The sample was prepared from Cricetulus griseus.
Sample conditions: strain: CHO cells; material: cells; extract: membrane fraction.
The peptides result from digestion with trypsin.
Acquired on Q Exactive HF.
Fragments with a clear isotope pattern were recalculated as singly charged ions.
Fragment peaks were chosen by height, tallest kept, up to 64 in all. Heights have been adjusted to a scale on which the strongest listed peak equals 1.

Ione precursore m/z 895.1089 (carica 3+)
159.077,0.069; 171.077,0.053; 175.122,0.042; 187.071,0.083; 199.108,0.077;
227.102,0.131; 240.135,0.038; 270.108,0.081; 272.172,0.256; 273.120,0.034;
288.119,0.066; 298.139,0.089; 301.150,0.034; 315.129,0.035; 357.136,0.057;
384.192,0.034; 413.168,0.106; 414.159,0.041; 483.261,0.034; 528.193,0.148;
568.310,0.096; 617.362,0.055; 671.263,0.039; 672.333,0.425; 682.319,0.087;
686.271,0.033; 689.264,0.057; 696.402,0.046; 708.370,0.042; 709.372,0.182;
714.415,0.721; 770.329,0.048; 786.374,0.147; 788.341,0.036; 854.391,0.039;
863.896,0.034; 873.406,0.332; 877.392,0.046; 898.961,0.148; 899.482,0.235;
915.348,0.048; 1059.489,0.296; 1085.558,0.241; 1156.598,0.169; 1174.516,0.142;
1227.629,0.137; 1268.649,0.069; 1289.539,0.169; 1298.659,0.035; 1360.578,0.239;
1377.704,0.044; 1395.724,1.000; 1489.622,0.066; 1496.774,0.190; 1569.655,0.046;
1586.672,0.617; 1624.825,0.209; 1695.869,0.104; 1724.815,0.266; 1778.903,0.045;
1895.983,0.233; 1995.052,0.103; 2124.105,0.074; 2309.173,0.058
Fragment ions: 617.362 y6, 714.415 y7, 1085.558 y11, 1156.598 y12, 1227.629 y13, 1298.659 y14, 1395.724 y15, 1496.774 y16, 1624.825 y18, 1695.869 y19, 898.961 y20^2, 1895.983 y21, 1995.052 y22, 2124.105 y23, 2309.173 y25, 187.071 b2, 288.119 b3, 788.341 b8, 1059.489 b11, 696.402 y7-H2O, 1377.704 y15-H2O, 1778.903 y20-H2O, 270.108 b3-H2O, 414.159 b5-H2O, 671.263 b7-H2O, 770.329 b8-H2O, 159.077 a2, 199.108 int TP, 240.135 int PAA, 273.120 int SGQ, 301.150 int TAGA, 315.129 int GQE, 568.310 int PPSTGK
First choice: DATSGQEVVTAGATPAAAGEGQPPSTGKK [99%]
Modified residues: none
Molecular formula: C111H183N33O44
Precursor error: -1.8 ppm
Bonds covered: 17 of 28
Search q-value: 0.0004
Residues the ladder does not order: D1-A2, G5-Q6, G12-A13, G19-Q22, P24-K29